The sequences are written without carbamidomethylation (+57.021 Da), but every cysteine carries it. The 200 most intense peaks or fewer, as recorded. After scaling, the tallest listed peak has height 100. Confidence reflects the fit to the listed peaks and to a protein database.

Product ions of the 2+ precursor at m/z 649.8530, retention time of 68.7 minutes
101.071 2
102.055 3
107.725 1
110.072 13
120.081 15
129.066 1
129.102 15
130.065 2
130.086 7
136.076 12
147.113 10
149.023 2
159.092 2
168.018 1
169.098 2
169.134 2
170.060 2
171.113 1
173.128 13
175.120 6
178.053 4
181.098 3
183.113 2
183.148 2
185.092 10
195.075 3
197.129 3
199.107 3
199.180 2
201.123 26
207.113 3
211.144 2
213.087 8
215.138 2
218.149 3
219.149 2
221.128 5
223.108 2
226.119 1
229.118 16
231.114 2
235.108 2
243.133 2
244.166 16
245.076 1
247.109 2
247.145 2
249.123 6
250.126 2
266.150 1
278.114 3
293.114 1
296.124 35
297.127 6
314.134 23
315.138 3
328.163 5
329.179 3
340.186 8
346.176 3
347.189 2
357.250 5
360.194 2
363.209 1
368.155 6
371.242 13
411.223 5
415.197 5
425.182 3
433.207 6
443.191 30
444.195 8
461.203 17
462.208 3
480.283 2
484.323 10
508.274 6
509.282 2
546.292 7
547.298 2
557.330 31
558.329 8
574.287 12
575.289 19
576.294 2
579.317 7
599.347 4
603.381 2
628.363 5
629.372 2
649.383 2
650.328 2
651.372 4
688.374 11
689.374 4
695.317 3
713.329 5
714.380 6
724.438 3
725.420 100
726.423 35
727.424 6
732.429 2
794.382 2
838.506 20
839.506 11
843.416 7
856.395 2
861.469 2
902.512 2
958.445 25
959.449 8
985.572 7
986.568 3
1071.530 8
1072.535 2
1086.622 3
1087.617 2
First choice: DPTFIPAPIQ(+0.98)AK 98%
Modifications: deamidation on Q10; Molecular formula: C61H95N13O18; Monoisotopic mass: 1297.6918 Da; Precursor error: -0.3 ppm; Bond coverage: 9 of 11; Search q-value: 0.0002; Protein match: Angiotensinogen (AGT, P01019); Protein's organism: Homo sapiens
Identified fragments: imm F at 120.081 | y1-H2O+ at 129.102 | y1-NH3+ at 130.086 | y1+ at 147.113 | internal-PA at 169.098 | internal-PT-CO at 171.113 | internal-PT-H2O at 181.098 | internal-IP-CO at 183.148 | a2+ at 185.092 | b2-H2O+ at 195.075 | internal-PT at 199.107 | y2-NH3+ at 201.123 | internal-IP at 211.144 | b2+ at 213.087 | internal-IQ(+0.98)-CO at 215.138 | y2+ at 218.149 | internal-TF-CO at 221.128 | internal-TF-H2O at 231.114 | internal-IQ(+0.98) at 243.133 | internal-TF at 249.123 | internal-TF 13C at 250.126 | internal-PAP at 266.150 | b3-H2O+ at 296.124 | b3-H2O+ 13C at 297.127 | b3+ at 314.134 | b3+ 13C at 315.138 | internal-PTF-H2O at 328.163 | y3-H2O+ at 329.179 | internal-PIQ(+0.98) at 340.186 | internal-PTF at 346.176 | y3+ at 347.189 | y7++ at 363.209 | internal-APIQ(+0.98) at 411.223 | a4+ at 433.207 | b4-H2O+ at 443.191 | b4-H2O+ 13C at 444.195 | b4+ at 461.203 | b4+ 13C at 462.208 | internal-PAPIQ(+0.98) at 508.274 | internal-PAPIQ(+0.98) 13C at 509.282 | a5+ at 546.292 | a5+ 13C at 547.298 | y5+ at 557.330 | y5+ 13C at 558.329 | b5+ at 574.287 | internal-PAPIQ(+0.98)A at 579.317 | y6+ at 628.363 | y6+ 13C at 629.372 | y7+ at 725.420 | y7+ 13C at 726.423 | y7+ 13C2 at 727.424 | y8+ at 838.506 | y8+ 13C at 839.506 | y9+ at 985.572 | y9+ 13C at 986.568 | y10+ at 1086.622 | y10+ 13C at 1087.617

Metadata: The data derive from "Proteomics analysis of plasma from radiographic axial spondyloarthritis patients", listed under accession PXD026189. The sample derives from Homo sapiens. The protein sample was treated with trypsin for digestion. For these measurements the instrument was Q Exactive HF.